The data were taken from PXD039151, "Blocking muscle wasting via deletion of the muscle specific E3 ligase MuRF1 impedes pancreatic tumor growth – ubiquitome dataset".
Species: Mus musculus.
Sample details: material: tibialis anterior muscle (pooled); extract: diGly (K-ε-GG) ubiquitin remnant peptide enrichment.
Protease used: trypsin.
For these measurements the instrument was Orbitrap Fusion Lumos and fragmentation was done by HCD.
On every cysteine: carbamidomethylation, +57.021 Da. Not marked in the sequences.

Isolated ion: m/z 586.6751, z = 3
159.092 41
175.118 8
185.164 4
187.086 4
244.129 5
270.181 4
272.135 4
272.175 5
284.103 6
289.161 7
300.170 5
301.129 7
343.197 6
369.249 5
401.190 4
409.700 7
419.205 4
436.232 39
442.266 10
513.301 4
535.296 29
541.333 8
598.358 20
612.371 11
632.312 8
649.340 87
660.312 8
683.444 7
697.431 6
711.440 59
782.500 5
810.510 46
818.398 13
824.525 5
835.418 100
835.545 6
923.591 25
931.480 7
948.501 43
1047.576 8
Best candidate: DKVVVGIVLWNVFNR, almost certain, 99%
PTMs: none; Calculated monoisotopic mass: 1756.9988 Da; Intensity explained: 91%; Cleavages seen: 13 of 14; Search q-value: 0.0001; Observed mass: 1757.003 Da; Order not fixed by the main ion series: D1-K2
Peak assignments:
| m/z | ion |
|---|---|
| 175.118 | y1 |
| 289.161 | y2 |
| 436.232 | y3 |
| 535.296 | y4 |
| 649.340 | y5 |
| 835.418 | y6 |
| 948.501 | y7 |
| 1047.576 | y8 |
| 244.129 | b2 |
| 343.197 | b3 |
| 442.266 | b4 |
| 541.333 | b5 |
| 598.358 | b6 |
| 711.440 | b7 |
| 810.510 | b8 |
| 923.591 | b9 |
| 272.135 | y2-NH3 |
| 419.205 | y3-NH3 |
| 632.312 | y5-NH3 |
| 818.398 | y6-NH3 |
| 409.700 | y6-NH3^2+ |
| 931.480 | y7-NH3 |
| 683.444 | a7 |
| 270.181 | internal VGI |
| 272.175 | internal LW-CO |
| 300.170 | internal LW |
| 301.129 | internal WN |
| 369.249 | internal VVGI |
| 159.092 | Imm-W |